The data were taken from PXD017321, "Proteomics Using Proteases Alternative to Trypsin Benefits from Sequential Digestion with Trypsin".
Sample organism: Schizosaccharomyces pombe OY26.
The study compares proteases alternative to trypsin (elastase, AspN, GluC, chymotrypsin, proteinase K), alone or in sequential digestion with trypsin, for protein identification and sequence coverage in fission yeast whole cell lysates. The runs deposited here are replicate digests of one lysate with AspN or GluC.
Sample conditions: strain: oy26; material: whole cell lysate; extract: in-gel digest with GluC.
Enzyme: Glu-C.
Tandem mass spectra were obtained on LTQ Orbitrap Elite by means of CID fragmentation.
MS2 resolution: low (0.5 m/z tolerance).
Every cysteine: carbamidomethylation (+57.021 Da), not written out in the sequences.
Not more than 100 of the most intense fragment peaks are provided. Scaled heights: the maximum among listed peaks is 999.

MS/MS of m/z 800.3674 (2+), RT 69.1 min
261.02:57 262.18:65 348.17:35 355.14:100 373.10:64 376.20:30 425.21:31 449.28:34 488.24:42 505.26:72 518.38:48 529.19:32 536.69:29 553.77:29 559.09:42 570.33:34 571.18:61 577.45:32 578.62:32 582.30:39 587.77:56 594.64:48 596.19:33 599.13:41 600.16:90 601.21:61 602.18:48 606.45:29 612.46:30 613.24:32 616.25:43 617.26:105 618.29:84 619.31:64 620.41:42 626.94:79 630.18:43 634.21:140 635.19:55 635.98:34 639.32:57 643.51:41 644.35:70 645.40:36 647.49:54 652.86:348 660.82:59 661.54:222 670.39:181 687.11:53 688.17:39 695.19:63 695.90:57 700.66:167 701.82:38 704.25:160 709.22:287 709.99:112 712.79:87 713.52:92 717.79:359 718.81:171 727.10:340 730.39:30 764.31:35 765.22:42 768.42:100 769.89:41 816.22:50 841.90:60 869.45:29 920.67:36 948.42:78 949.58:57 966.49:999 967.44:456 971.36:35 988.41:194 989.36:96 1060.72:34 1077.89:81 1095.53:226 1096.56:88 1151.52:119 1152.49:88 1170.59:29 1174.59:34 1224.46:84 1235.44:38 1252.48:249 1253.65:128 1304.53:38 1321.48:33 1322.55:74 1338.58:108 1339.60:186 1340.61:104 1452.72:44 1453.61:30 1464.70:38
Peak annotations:
- 966.49: y8
- 967.44: y8 M+1
- 717.79: y12-H2O(2+) or b12-H2O(2+)
- 727.10: y12(2+) or b12(2+)
- 1252.48: b10
- 1095.53: y9
- 988.41: b8
- 1339.60: b11
- 634.21: b5
- 1253.65: b10 M+1
- 1151.52: b9
- 1338.58: y11
- 617.26: b5-NH3
- 1340.61: b11 M+1
- 768.42: y6
- 989.36: b8 M+1
- 1152.49: b9 M+1
- 1096.56: y9 M+1
- 1224.46: y10
- 948.42: y8-H2O
- 1322.55: b11-NH3
- 505.26: b4
- 262.18: b2
- 949.58: y8-H2O M+1
- 635.19: b5 M+1
- 616.25: b5-H2O
- 488.24: b4-NH3
- 1235.44: b10-NH3
- 971.36: b8-NH3
- 449.28: y4
- 376.20: b3
- 869.45: y7
Candidate: FNNEEPTRYTSLE
Chance of being right: 0.99
PTMs: none; Molecular formula: C69H102N18O26; Monoisotopic mass: 1598.7213 Da; Bond coverage: 10 of 12; Protein: Alpha-1,2-mannosyltransferase alg9 (alg9, Q9P7Q9); Taxon: Schizosaccharomyces pombe